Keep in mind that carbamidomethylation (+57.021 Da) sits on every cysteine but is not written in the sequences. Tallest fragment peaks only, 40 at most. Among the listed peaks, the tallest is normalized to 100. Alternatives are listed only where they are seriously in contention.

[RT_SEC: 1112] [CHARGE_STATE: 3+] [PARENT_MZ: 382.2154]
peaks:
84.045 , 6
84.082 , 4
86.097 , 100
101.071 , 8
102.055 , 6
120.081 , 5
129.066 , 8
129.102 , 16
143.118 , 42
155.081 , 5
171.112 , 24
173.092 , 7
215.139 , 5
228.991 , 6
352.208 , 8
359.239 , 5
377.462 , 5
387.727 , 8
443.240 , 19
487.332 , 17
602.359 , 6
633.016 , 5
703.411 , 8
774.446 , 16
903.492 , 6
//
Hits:
* AGIEATDALRK (0.99)
Chemical formula: C48H85N15O17
Matched intensity: 91%
Bond coverage: 6 of 10
Taxon: Caulobacter vibrioides
Matched peaks: 487.332 y4, 602.359 y5, 703.411 y6, 352.208 y6 2+, 774.446 y7, 387.727 y7 2+, 903.492 y8, 129.066 b2, 129.102 y1-H2O, 443.240 y8-H2O 2+, 101.071 a2, 143.118 internal-GI-CO, 155.081 internal-AT-H2O, 171.112 internal-GI, 173.092 internal-AT, 84.045 imm(E-H2O), 84.082 imm(K-NH3), 86.097 imm(L/I), 102.055 imm(E)

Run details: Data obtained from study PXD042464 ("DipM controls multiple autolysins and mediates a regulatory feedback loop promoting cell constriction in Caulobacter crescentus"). The material is from Caulobacter vibrioides. Recorded for this sample: strain: NA1000 derivative; material: cells; extract: anti-FLAG co-immunoprecipitation after formaldehyde crosslinking. Proteins were digested with trypsin. Setup: Q Exactive Plus, HCD.